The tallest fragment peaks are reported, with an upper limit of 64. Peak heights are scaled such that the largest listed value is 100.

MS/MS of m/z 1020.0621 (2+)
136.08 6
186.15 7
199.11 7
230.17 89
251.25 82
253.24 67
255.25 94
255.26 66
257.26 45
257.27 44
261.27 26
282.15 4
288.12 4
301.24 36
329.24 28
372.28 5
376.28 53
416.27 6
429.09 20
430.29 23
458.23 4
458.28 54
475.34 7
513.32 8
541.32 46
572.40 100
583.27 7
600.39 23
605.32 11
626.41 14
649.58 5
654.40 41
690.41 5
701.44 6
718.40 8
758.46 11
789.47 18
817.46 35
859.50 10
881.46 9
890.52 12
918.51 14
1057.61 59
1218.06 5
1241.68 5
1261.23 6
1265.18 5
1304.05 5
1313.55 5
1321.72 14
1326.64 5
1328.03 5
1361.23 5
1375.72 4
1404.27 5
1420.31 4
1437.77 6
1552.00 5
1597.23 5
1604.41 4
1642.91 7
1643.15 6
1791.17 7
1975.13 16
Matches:
1) (tmt)-VEM(ox)IYTPTTGEPVK(tmt), probability 0.99
Theoretical neutral mass: 2038.1062 Da
Bonds covered: 12 of 13
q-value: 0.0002
Protein match: Isocitrate dehydrogenase [NADP] (A0A3Q2C9H4)
Peak assignments:
136.08 6 imm(Y)
186.15 7 ?
199.11 7 ?
230.17 89 cleaved tag
251.25 82 ?
253.24 67 ?
255.25 94 ?
255.26 66 ?
257.26 45 ?
257.27 44 ?
261.27 26 ?
282.15 4 ?
288.12 4 int TGE
301.24 36 a1
329.24 28 b1
372.28 5 ?
376.28 53 y1
416.27 6 ?
429.09 20 ?
430.29 23 a2
458.23 4 ?
458.28 54 b2
475.34 7 y2
513.32 8 ?
541.32 46 b3-CH4SO
572.40 100 y3
583.27 7 int PTTGEP
600.39 23 ?
605.32 11 b3
626.41 14 ?
649.58 5 ?
654.40 41 b4-CH4SO
690.41 5 a4
701.44 6 y4
718.40 8 b4
758.46 11 y5
789.47 18 ?
817.46 35 b5-CH4SO
859.50 10 y6
881.46 9 b5
890.52 12 ?
918.51 14 b6-CH4SO
1057.61 59 y8
1218.06 5 ?
1241.68 5 ?
1261.23 6 ?
1265.18 5 ?
1304.05 5 ?
1313.55 5 ?
1321.72 14 y10
1326.64 5 ?
1328.03 5 ?
1361.23 5 ?
1375.72 4 ?
1404.27 5 ?
1420.31 4 ?
1437.77 6 ?
1552.00 5 ?
1597.23 5 ?
1604.41 4 ?
1642.91 7 ?
1643.15 6 ?
1791.17 7 ?
1975.13 16 ?

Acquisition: The sample derives from Cyprinodon variegatus. Proteins were digested with trypsin. The instrument was LTQ Orbitrap Elite.